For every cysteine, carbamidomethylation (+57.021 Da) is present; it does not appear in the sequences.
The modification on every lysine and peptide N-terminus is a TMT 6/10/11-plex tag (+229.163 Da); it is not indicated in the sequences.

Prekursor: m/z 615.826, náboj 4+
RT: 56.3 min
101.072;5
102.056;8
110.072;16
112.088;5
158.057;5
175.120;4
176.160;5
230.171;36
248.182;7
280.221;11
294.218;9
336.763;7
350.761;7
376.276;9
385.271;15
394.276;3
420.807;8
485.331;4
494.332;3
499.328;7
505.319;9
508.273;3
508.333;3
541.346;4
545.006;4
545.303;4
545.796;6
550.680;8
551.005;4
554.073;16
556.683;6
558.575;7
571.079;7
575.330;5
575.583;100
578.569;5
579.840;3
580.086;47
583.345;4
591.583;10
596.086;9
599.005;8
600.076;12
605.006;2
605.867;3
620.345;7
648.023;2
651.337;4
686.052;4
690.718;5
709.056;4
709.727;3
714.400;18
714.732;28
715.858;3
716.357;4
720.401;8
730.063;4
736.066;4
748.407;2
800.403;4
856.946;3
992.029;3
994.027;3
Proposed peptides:
#1 KIS[Phospho]VEM[Oxidation]EGQRQDEK 0.90
PTMs: phosphorylation on S3 and oxidation on M6
Molecular formula: C92[13C]12H178N24[15N]3O36PS
Calculated mass: 2459.2700 Da
Explained intensity: 22%
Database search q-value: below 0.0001
Source protein: Microtubule-actin cross-linking factor 1, isoforms 1/2/3/4 (Macf1, Q9QXZ0)
Protein positions: 2821-2834
Taxon: Mus musculus
Assigned peaks: y1 (376.276), y2 (505.319), y3 (620.345), y4 (748.407), b1^2+ (294.218), b2^2+ (350.761), b10^2+ (856.946), y6-17^2+ (508.273), b3-98^2+ (385.271), b5-98^2+ (499.328), b13-98^2+ (994.027), imm. Q (101.072), imm. E (102.056), imm. R-17 (112.088), intact tag (230.171)

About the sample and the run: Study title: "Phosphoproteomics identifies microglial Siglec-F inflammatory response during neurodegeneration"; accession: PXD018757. Sample from Mus musculus. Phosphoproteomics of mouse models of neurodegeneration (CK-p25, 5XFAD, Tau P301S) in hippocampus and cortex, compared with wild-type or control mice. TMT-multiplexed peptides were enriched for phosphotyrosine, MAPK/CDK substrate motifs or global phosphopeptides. Sample details: method: TMT labelled, phosphopeptide enrichment, LC-MS/MS. Proteolysis was carried out with trypsin. Fragmentation by HCD.